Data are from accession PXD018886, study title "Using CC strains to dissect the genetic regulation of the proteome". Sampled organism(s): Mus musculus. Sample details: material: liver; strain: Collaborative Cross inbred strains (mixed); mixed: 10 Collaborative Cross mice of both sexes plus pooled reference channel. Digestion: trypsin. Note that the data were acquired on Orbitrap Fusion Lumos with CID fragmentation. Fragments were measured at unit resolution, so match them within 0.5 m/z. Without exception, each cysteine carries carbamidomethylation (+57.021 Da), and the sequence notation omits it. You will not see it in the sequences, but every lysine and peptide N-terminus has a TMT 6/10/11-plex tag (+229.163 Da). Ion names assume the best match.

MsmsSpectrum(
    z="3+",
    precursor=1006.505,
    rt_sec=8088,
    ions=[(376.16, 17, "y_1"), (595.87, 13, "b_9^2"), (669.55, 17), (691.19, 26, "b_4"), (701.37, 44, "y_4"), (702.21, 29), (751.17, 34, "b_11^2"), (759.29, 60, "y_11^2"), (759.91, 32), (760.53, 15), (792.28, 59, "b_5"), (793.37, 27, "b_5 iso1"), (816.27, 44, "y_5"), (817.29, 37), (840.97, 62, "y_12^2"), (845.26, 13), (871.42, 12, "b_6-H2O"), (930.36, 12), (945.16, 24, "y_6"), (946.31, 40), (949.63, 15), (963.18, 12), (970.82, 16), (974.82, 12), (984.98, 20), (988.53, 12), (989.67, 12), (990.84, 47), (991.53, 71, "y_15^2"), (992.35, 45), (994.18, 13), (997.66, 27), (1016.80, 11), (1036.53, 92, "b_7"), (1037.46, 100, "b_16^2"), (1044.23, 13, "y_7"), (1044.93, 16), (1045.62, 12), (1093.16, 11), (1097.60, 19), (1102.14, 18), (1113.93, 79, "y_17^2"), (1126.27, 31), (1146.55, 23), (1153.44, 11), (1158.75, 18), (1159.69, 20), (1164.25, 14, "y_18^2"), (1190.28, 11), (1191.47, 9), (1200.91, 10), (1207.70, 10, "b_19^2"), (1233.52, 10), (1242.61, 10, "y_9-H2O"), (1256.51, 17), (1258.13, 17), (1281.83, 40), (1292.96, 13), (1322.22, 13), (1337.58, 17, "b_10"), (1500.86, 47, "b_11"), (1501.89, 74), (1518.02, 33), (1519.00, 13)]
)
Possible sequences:
1. INSFTPFPGFYPCSEVEDPVEK (very strong)
Modified residues: only the fixed ones
Molecular formula: C134[13C]8H207N27[15N]2O41S
Calculated mass: 3016.4934 Da
Share of listed intensity explained: 50%
Bonds covered: 12 of 21
From protein: cGMP-inhibited 3',5'-cyclic phosphodiesterase 3B (Pde3b, Q61409)
Position in protein: 376-397
Species: Mus musculus